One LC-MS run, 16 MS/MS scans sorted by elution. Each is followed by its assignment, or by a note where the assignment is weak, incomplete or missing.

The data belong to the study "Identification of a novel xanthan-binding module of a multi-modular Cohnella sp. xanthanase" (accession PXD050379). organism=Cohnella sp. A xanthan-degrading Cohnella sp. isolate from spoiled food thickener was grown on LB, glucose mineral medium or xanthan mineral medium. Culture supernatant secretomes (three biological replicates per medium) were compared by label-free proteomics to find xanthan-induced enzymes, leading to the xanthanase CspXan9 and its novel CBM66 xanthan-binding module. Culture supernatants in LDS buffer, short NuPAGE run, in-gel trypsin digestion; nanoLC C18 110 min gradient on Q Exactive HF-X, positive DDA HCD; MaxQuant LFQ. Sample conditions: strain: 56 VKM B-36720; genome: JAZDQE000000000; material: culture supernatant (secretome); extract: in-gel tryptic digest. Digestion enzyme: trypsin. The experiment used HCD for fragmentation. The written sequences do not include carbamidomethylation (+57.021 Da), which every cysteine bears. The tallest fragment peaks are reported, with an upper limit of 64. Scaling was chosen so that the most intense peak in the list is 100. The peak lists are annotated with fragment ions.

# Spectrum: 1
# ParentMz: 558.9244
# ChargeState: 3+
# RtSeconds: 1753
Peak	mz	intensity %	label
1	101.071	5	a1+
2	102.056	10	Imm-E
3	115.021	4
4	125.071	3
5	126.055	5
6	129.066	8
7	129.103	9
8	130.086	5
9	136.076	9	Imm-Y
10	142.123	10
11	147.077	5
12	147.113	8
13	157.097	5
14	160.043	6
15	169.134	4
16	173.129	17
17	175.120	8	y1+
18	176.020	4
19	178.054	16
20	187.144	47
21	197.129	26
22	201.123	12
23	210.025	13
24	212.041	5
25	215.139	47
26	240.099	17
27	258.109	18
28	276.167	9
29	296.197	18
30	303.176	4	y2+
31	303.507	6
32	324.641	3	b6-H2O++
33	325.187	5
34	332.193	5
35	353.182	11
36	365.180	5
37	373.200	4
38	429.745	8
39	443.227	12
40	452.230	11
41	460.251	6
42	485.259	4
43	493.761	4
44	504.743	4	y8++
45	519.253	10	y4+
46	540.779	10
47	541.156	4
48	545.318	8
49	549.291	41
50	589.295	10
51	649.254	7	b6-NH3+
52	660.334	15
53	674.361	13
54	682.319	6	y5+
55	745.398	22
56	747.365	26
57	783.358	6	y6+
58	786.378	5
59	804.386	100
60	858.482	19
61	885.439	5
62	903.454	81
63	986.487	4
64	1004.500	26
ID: QGDIHDPQTYSEQR as its M+1 isotope
Assignment confidence: 70%
Other contenders: other, probability 30%

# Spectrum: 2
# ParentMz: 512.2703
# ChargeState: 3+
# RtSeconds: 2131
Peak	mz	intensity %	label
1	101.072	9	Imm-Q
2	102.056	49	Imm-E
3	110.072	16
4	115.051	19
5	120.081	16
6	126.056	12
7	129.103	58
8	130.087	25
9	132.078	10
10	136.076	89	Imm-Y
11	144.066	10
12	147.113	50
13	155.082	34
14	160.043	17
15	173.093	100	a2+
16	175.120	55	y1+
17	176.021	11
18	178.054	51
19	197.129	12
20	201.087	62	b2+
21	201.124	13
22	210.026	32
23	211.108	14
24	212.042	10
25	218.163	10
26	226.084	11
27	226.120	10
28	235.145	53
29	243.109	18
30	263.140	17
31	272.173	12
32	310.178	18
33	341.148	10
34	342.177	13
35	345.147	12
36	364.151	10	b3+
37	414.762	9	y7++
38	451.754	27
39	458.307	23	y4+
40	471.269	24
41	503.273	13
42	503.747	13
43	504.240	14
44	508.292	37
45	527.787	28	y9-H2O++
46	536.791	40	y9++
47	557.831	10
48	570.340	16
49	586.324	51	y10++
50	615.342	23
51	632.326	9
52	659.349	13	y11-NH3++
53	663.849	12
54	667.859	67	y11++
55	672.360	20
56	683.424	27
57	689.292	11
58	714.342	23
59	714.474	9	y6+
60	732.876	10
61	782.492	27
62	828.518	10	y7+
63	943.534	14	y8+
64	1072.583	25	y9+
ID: AEYVEDNKQGLIR
Assignment confidence: 99%
Other contenders: none found
Modifications: none
Matched intensity: 42%
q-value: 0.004
Order not fixed by the main ion series: A1-E2, K8-Q9, G10-I12

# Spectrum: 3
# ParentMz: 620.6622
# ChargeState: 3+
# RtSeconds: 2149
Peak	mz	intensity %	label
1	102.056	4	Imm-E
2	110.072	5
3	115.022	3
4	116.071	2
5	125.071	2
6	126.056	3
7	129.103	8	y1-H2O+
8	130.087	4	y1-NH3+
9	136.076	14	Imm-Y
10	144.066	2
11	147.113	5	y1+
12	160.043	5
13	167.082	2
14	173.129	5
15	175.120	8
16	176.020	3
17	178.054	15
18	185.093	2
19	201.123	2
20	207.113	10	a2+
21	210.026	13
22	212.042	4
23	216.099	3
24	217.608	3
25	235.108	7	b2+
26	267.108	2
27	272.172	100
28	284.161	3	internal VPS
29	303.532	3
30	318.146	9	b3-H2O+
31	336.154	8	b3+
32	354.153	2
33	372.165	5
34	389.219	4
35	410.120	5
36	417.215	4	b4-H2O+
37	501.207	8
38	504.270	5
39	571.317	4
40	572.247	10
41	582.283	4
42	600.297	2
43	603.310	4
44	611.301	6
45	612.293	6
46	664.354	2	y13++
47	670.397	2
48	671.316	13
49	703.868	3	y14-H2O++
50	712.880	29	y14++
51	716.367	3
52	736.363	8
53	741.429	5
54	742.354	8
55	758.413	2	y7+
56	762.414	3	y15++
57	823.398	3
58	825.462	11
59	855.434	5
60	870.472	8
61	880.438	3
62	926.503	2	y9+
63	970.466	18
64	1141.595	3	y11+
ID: YATVPSVSQAPAASERPK as its M+1 isotope
Assignment confidence: 90%
Other contenders: none found
Modifications: none
Matched intensity: 26%
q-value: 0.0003
Source protein: Acetyl-coenzyme A carboxylase carboxyl transferase subunit beta (accD, A0ABT6TE13)
Residues: 11-28
Order not fixed by the main ion series: Y1-A2, S6-V7, S8-Q9, A10-P11, A12-P17

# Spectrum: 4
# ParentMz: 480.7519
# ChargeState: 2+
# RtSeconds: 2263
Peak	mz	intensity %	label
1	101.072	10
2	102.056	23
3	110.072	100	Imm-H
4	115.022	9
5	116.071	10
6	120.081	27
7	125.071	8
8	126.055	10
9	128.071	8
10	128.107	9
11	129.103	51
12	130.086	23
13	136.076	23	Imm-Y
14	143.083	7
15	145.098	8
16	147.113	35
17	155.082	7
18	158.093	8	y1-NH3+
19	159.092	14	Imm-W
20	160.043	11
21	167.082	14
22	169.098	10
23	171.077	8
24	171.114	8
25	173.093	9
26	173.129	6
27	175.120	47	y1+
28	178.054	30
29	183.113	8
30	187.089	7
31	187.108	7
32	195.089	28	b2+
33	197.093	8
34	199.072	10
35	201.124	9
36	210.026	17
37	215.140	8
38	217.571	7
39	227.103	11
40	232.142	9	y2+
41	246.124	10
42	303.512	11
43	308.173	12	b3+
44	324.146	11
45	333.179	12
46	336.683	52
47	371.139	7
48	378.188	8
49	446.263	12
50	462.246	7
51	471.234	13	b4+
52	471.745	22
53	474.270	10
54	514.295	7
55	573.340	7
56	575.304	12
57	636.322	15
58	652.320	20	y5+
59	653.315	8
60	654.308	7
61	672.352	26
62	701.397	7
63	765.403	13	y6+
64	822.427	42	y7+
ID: HGIYAWGR as its M+1 isotope
Assignment confidence: 99%
Other contenders: none found
Modifications: none
Matched intensity: 33%
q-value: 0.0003
Source protein: Methylthioribulose-1-phosphate dehydratase (mtnB, A0ABT6TG43)
Residues: 178-185
Order not fixed by the main ion series: A5-W6

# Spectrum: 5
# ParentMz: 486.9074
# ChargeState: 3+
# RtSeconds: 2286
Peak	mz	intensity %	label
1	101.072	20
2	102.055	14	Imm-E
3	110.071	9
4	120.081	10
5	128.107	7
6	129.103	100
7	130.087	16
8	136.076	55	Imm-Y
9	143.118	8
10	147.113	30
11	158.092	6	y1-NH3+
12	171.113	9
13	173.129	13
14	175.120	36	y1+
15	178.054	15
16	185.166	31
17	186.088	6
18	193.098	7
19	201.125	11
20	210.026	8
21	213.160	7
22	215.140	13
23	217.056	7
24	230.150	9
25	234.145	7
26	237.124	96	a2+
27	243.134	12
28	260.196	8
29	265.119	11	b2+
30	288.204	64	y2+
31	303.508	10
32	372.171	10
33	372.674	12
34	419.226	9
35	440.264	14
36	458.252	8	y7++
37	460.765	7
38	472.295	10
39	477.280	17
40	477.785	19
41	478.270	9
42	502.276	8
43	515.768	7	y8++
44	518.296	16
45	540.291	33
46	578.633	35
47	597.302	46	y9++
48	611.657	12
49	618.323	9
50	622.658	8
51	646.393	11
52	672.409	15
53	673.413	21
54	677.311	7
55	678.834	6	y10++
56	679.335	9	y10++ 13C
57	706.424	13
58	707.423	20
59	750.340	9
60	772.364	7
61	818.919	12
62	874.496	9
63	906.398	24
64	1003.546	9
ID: TYYDINREDIR as its M+1 isotope
Assignment confidence: 99%
Other contenders: none found
Modifications: none
Matched intensity: 32%
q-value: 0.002
Source protein: LCP family protein (KB449_16505, A0ABT6TIM7)
Residues: 302-312
Order not fixed by the main ion series: I5-D9

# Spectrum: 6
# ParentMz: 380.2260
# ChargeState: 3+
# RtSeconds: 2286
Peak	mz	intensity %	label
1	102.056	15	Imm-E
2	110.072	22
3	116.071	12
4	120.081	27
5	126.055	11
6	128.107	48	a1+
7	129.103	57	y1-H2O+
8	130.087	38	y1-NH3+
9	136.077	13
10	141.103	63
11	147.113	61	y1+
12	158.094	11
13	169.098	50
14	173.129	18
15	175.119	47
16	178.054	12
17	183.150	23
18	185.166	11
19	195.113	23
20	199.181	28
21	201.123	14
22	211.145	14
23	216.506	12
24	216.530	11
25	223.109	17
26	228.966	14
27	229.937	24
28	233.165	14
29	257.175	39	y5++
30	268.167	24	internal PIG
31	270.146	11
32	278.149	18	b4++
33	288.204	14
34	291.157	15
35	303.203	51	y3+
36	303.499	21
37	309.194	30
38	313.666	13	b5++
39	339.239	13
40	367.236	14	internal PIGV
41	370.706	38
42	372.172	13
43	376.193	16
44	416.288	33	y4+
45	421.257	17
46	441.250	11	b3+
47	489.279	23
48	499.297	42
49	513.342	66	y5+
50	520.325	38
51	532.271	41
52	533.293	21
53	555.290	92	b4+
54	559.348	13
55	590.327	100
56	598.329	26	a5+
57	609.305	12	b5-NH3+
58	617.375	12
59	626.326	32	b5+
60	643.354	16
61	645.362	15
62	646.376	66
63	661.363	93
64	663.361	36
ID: (ac)-LRENAPIGVK
Assignment confidence: 80%
Other contenders: other, probability 20%

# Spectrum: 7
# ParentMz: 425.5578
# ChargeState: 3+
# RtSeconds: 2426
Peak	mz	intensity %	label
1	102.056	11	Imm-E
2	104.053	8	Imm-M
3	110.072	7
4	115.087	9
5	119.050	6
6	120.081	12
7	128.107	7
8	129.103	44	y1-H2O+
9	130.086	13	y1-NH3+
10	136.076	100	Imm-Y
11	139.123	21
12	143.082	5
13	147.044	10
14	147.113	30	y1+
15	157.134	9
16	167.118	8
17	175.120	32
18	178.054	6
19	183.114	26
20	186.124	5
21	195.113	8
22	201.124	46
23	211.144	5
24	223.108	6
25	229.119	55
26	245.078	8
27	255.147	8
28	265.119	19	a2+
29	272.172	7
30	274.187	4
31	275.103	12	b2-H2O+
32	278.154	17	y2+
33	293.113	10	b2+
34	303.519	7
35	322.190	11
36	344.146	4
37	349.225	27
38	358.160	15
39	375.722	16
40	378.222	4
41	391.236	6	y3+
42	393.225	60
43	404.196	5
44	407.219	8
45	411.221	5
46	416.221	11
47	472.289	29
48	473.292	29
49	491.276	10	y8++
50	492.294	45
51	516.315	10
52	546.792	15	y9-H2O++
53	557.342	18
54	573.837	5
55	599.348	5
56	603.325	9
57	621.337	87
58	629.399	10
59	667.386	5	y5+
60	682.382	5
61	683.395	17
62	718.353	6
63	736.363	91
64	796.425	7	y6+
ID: YEGKEYLIMK as its M+1 isotope
Assignment confidence: 95%
Other contenders: none found
Modifications: none
Matched intensity: 27%
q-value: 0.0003
Order not fixed by the main ion series: Y1-E2, G3-K4, Y6-L7

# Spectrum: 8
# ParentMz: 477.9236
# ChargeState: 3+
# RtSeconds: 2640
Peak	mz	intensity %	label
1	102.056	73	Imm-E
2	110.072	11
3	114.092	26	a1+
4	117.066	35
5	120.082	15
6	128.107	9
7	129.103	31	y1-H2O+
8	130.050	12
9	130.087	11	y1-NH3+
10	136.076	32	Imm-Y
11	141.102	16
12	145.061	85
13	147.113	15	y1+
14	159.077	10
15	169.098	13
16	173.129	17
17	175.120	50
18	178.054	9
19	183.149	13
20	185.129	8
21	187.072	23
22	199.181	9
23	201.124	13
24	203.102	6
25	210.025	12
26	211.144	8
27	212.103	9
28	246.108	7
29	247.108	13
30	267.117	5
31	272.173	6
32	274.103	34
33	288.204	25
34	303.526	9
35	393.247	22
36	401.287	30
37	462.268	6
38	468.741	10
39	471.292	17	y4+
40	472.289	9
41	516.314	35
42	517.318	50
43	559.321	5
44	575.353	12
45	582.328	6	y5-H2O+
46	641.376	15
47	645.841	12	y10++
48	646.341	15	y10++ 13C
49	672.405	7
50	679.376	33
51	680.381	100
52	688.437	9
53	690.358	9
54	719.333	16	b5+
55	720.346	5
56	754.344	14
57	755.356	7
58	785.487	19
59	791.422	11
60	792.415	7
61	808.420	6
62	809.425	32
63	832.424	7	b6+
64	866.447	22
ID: (ac)-VYREEIEPNLK
Assignment confidence: 30%
Other contenders: other, probability 70%

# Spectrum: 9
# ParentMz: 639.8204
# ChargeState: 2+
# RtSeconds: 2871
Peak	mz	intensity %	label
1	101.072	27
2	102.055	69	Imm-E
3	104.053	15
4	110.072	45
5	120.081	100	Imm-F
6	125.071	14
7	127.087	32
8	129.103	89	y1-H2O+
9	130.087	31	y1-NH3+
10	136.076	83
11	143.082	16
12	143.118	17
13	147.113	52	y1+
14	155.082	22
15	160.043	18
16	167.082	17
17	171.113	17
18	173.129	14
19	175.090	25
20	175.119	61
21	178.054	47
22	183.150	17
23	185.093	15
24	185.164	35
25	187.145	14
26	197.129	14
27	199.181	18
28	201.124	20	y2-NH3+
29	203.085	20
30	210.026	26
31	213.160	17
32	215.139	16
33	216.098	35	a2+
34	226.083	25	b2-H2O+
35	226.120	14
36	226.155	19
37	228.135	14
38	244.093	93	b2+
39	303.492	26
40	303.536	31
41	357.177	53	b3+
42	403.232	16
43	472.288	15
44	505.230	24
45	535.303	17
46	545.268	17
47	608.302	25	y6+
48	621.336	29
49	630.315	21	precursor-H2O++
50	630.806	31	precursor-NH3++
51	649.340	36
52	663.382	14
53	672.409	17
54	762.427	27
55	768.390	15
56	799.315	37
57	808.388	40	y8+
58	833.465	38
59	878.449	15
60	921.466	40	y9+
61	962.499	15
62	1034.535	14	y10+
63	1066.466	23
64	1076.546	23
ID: NEIIAEFGEGAK as its M+1 isotope
Assignment confidence: 70%
Other contenders: other, probability 30%

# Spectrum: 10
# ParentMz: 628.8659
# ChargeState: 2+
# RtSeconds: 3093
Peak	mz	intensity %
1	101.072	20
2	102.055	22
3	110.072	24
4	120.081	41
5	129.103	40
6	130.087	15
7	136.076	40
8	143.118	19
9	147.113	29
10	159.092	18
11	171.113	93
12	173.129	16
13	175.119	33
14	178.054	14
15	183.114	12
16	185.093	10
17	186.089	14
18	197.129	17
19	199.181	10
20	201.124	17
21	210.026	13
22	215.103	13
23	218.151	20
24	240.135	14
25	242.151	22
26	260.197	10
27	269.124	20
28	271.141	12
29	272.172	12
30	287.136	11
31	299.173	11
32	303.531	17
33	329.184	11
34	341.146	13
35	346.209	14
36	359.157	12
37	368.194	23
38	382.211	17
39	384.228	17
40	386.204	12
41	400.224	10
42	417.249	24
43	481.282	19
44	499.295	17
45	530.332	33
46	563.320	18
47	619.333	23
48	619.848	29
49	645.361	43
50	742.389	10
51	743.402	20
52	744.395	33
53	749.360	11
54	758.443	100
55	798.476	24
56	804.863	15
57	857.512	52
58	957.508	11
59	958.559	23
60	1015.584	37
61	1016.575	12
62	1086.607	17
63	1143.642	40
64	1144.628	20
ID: unknown

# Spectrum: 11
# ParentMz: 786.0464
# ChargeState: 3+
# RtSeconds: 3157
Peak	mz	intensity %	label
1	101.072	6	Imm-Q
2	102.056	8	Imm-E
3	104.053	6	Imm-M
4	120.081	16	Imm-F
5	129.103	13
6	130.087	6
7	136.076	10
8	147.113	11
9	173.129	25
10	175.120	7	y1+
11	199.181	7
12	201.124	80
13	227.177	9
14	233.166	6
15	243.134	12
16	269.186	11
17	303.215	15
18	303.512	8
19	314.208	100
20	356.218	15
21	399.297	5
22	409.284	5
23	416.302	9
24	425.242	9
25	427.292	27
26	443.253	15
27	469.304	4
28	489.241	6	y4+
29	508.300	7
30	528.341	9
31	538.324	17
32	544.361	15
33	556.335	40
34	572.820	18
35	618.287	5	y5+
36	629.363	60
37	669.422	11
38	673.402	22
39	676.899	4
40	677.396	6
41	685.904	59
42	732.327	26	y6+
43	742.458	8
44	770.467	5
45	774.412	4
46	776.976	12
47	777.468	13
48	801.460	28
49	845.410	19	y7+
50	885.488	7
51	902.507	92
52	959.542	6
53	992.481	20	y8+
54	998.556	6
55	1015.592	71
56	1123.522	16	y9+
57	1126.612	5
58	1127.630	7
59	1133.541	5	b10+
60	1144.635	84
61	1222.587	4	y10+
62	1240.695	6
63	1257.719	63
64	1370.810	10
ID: ANKVQMFQGEVMFINENEAR as its M+1 isotope
Assignment confidence: 85%
Other contenders: other, probability 15%
Modifications: none
Matched intensity: 12%
Order not fixed by the main ion series: A1-E10, N17-A19

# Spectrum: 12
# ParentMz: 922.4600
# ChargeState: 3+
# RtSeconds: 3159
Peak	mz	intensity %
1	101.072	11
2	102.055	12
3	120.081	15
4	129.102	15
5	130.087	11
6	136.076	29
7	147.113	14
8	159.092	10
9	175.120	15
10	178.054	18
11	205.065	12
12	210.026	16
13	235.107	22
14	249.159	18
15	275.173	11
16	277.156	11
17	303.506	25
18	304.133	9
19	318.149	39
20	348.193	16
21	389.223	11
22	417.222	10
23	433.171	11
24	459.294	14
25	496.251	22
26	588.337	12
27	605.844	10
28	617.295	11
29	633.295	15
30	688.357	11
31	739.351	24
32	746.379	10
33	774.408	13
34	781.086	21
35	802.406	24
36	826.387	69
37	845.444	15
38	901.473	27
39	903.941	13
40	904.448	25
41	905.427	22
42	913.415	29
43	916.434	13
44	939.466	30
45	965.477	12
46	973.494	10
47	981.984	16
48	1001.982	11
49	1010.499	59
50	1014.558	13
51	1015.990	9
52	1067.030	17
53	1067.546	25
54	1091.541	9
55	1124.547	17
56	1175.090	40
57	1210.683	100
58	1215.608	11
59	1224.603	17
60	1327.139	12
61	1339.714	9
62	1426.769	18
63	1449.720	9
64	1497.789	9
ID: no reliable match

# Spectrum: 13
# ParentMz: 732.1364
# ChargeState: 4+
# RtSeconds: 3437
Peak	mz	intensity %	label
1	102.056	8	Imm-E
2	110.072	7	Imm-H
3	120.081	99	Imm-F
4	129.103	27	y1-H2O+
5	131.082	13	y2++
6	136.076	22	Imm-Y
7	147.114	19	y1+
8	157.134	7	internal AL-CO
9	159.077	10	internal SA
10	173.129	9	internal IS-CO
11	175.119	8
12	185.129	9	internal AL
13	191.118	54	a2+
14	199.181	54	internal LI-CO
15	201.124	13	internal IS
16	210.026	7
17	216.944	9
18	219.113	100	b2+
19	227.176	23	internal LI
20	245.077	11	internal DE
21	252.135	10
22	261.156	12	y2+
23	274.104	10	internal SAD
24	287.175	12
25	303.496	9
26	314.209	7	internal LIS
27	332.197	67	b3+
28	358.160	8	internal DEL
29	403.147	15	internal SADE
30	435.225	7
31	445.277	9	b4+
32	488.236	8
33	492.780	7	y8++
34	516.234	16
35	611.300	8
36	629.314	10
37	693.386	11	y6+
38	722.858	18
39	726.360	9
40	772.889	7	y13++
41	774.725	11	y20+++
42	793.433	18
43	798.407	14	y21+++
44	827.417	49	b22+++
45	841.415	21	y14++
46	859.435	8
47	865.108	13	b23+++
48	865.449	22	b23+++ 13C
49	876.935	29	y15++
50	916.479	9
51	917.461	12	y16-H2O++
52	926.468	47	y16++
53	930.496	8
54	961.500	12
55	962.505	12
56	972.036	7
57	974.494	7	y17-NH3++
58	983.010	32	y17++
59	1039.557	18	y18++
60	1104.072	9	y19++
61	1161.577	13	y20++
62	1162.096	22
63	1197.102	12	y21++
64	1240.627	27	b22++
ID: FALISADELIVAHTNESEYKTFIANK as its M+1 isotope
Assignment confidence: 99%
Other contenders: none found
Modifications: none
Matched intensity: 81%
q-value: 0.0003
Source protein: PrkA family serine protein kinase (KB449_06955, A0ABT6TCZ9)
Residues: 281-306
Order not fixed by the main ion series: F1-A2, T14-E18, Y19-K20, T21-F22

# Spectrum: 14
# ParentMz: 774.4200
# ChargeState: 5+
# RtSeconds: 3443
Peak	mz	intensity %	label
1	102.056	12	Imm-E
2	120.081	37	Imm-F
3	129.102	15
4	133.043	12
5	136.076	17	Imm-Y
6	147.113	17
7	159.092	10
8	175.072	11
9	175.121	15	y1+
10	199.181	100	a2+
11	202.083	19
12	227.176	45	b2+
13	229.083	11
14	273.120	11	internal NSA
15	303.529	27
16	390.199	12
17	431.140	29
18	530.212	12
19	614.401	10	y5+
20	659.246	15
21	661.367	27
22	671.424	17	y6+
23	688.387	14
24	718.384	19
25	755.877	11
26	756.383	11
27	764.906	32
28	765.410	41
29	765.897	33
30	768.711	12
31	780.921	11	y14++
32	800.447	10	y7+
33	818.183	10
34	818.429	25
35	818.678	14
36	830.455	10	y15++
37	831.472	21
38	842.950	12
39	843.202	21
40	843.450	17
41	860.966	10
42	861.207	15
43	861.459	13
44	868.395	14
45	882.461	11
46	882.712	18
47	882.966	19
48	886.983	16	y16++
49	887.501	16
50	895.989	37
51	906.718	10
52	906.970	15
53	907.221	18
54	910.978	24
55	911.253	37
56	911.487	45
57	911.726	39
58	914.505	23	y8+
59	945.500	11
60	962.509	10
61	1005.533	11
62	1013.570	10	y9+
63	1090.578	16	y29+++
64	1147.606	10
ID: LLNSAVANAEHNYQLDVNKLVISEAFVNEGPTLKR as its M+1 isotope
Assignment confidence: 70%
Other contenders: other, probability 30%

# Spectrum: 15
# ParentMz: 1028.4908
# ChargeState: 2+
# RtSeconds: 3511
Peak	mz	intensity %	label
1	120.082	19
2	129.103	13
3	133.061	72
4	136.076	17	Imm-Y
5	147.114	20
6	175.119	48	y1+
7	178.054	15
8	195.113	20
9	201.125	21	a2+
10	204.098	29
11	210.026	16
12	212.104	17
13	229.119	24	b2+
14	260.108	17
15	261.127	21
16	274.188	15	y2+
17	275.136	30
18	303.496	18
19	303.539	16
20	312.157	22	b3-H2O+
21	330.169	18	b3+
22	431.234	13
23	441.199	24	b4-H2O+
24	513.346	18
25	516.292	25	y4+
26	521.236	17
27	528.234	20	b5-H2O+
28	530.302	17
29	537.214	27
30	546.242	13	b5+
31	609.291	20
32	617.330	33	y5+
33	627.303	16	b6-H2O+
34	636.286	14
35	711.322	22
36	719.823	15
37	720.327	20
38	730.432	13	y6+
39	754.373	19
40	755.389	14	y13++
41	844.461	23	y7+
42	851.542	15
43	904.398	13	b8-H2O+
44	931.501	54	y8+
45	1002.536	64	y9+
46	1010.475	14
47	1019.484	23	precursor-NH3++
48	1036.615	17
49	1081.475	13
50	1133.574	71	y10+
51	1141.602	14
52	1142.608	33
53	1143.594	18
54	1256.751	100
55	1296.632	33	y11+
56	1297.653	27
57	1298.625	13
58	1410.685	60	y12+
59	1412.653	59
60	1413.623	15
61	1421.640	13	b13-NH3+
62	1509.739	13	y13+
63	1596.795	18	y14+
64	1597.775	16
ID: DLTESVNYMASNLTNQVR as its M+1 isotope
Assignment confidence: 90%
Other contenders: none found
Modifications: none
Matched intensity: 45%
Source protein: histidine kinase (KB449_13780, A0ABT6TGS6)
Order not fixed by the main ion series: D1-L2, N15-Q16

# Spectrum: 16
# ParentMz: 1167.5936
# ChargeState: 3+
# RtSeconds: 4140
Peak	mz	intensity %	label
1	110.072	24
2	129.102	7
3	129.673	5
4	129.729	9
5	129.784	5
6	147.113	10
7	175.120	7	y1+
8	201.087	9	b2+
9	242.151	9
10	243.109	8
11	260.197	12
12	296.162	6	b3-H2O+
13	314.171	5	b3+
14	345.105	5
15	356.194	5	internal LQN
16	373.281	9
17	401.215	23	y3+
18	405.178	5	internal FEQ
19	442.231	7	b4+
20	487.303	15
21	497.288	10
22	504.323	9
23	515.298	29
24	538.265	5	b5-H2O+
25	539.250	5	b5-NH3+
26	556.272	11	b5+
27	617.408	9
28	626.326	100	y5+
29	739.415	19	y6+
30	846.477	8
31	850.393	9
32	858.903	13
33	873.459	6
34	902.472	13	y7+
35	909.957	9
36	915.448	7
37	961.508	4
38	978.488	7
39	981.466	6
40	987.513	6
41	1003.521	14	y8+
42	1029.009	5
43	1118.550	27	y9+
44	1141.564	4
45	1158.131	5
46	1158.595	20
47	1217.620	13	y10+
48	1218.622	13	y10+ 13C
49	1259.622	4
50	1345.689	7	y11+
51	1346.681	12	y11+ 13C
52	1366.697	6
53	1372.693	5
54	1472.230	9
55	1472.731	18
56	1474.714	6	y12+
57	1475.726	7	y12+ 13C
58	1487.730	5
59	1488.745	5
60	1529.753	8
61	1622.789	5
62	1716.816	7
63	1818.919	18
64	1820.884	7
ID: EALQNPDGPWADKIVELFEQVDTYIPQPER as its M+3 isotope
Assignment confidence: 70%
Other contenders: EALQNPDGPWADKIVELFEQ(deam)VDTYIPQPER as its M+2 isotope, probability 15%
The extra dalton could be deamidation or an isotope peak.
Source protein: Elongation factor Tu (tuf, A0ABT6T976)
Residues: 177-206